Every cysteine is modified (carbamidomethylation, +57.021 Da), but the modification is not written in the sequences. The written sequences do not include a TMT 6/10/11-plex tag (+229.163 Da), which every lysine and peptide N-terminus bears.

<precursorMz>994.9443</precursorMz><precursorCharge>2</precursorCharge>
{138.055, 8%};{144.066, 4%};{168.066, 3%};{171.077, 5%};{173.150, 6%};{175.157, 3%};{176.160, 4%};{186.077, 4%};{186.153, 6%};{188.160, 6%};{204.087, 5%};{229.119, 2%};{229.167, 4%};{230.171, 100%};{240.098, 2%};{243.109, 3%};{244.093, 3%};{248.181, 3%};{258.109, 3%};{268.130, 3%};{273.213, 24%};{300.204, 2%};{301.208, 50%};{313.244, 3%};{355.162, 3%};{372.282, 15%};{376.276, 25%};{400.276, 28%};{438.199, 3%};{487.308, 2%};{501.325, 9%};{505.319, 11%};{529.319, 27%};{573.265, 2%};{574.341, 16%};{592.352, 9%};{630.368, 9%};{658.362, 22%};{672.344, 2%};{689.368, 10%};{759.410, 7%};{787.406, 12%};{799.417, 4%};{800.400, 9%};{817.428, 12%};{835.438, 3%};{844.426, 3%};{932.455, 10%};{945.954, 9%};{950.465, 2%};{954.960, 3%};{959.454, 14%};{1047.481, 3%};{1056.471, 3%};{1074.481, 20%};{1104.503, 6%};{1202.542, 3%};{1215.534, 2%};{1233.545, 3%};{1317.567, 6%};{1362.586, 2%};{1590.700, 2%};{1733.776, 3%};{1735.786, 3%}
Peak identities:
ion	m/z
y(1) +K	376.276
y(2) +E	505.319
b(1) +A	301.208
b(2) +V	400.276
b(3) +E	529.319
b(4) +E	658.362
b(5) +Q(deam)	787.406
b(6) +G	844.426
b(7) +D	959.454
b(8) +D	1074.481
b(9) +Q	1202.542
b(10) +D	1317.567
y(2)-H2O	487.308
y(3)-H3PO4	574.341
y(4)-H3PO4	689.368
y(5)-H3PO4	817.428
y(6)-H3PO4	932.455
y(7)-H3PO4	1047.481
y(8)-H3PO4	1104.503
y(9)-H3PO4	1233.545
y(10)-H3PO4	1362.586
y(12)-H3PO4	1590.700
b(8)-H2O	1056.471
a(1)	273.213
a(2)	372.282
a(3)	501.325
a(4)	630.368
a(5)	759.410
precursor-H3PO4²⁺	945.954
internal VE	229.119
internal DQ	244.093
intact tag	230.171
Putative IDs:
1. AVEEQ(deam)GDDQDS(ph)EK - 0.99
Modifications: deamidation on Q5 and phosphorylation on S11 | Molecular formula: C72[13C]8H128N17[15N]2O37P | Error: +3.8 ppm | Matched intensity: 79% | Bonds covered: 12 of 12 | Observed mass: 1987.874 Da

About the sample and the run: The sample comes from Mus musculus. Recorded for this sample: strain: C57BL/6J; material: pancreatic islets.